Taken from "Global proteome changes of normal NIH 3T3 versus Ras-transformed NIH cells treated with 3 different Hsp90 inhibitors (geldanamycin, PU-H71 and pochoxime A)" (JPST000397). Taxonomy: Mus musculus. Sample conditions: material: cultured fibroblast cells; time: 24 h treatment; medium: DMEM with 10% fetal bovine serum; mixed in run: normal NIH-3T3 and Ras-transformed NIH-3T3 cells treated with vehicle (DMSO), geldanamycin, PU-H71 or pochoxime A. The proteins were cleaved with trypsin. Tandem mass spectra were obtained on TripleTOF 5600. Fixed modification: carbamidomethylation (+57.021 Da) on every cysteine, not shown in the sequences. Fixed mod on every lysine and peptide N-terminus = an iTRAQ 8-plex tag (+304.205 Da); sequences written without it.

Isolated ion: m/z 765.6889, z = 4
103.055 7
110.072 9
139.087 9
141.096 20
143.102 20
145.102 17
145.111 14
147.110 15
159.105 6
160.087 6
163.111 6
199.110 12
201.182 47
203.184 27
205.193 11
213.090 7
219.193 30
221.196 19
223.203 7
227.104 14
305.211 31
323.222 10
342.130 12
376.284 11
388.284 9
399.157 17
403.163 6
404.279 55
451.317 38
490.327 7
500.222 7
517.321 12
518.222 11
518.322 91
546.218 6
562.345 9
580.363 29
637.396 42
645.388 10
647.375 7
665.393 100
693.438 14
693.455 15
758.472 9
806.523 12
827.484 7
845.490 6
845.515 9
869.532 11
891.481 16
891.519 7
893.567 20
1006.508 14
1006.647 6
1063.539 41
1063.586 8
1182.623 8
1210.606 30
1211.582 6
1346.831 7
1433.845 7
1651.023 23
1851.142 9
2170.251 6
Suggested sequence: VNFPENGFLSPDKLSLLEK - very high, 99%
Formula: C120[13C]21H227N32[15N]3O39; Calculated mass: 3058.7471 Da; Precursor error: -6.7 ppm; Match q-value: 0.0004; Precursor neutral mass: 3058.726 Da
Assigned peaks: 199.110 -> internal PE-CO, 227.104 -> internal PE, 305.211 -> cleaved tag, 376.284 -> a1, 404.279 -> b1, 451.317 -> y1, 490.327 -> a2, 518.322 -> b2, 562.345 -> y2-H2O, 580.363 -> y2, 637.396 -> a3, 645.388 -> internal PDK, 647.375 -> b3-H2O, 665.393 -> b3, 693.438 -> y3, 758.472 -> internal PDKL, 806.523 -> y4, 869.532 -> y10²⁺, 891.481 -> b5, 893.567 -> y5, 1006.647 -> y6, 1651.023 -> y9, 1851.142 -> y11